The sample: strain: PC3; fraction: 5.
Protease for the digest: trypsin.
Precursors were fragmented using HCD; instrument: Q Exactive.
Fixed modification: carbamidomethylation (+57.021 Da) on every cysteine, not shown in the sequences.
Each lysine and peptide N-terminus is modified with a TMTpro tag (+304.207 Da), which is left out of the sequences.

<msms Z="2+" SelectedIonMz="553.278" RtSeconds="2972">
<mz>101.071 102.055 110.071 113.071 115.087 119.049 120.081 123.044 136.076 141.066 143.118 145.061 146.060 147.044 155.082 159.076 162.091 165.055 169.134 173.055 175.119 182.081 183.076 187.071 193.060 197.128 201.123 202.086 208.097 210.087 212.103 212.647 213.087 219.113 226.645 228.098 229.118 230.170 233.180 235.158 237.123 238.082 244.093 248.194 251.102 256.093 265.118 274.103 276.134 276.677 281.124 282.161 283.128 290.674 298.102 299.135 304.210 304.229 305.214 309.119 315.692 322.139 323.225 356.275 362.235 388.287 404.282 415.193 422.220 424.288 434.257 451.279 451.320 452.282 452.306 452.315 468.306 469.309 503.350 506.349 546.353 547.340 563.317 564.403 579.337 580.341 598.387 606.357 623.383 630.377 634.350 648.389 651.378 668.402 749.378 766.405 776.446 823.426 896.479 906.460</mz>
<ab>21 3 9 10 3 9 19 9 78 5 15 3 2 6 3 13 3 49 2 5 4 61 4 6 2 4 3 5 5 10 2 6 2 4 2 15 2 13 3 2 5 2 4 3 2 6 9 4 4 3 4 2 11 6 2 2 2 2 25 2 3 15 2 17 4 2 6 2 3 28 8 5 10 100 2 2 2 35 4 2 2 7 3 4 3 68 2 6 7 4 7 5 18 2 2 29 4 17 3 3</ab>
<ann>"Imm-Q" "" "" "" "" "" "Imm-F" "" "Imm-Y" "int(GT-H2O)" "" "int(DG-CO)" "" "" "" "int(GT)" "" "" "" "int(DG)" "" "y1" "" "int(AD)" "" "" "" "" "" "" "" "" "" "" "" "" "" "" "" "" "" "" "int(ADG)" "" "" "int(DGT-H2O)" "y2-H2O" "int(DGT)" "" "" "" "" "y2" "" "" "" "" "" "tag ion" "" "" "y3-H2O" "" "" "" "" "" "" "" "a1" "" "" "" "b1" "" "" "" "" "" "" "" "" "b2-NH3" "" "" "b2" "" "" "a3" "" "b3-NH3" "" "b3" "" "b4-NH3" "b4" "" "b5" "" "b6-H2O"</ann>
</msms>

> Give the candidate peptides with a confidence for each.
FQADGTY
Confidence: high